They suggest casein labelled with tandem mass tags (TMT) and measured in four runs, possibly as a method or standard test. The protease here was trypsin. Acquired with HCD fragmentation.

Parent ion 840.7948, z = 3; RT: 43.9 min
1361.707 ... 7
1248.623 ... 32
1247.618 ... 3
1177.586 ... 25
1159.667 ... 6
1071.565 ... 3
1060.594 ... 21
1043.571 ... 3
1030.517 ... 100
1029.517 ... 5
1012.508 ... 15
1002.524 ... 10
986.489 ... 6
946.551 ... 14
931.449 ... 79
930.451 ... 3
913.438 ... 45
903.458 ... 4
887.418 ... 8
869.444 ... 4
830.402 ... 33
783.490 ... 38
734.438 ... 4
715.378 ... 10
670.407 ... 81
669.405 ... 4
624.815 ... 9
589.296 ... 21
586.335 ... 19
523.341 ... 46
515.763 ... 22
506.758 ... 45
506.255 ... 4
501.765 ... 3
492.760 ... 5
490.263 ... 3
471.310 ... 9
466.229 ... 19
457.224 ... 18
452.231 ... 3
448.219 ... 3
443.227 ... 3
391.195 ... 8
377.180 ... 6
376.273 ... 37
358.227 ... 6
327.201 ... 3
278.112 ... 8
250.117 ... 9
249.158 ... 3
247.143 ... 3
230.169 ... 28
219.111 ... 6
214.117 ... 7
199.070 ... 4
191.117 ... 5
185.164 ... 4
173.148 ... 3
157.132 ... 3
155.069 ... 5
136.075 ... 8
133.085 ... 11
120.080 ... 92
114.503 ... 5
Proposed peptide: [TMT6plex]-QLDEDTVFALVNYIFFK[TMT6plex]
Confidence in the match: 0.99
Chemical formula: C115[13C]8H184N22[15N]2O32
Calculated mass: 2519.3718 Da
Mass error: -3.6 ppm
Intensity explained: 78%
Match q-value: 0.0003
Measured neutral mass: 2519.363 Da
Order not shown by the fragments: none
Annotated peaks:
- b7, 1030.517
- imm F, 120.080
- y3, 670.407
- b6, 931.449
- y2, 523.341
- b6-H2O, 913.438
- y4, 783.490
- y1, 376.273
- b5, 830.402
- b9, 1248.623
- tag ion, 230.169
- b8, 1177.586
- y6, 1060.594
- b3, 586.335
- b7-H2O, 1012.508
- y5, 946.551
- b4, 715.378
- a7, 1002.524
- internal NY-CO, 250.117
- b2, 471.310
- internal NYI, 391.195
- imm Y, 136.075
- internal NY, 278.112
- b10, 1361.707
- internal VN, 214.117
- internal VNY, 377.180
- b1, 358.227
- internal FA, 219.111
- y7, 1159.667
- internal FA-CO, 191.117
- a6, 903.458
- internal LVN, 327.201
- y6-NH3, 1043.571
- internal LVNY, 490.263
- internal VF, 247.143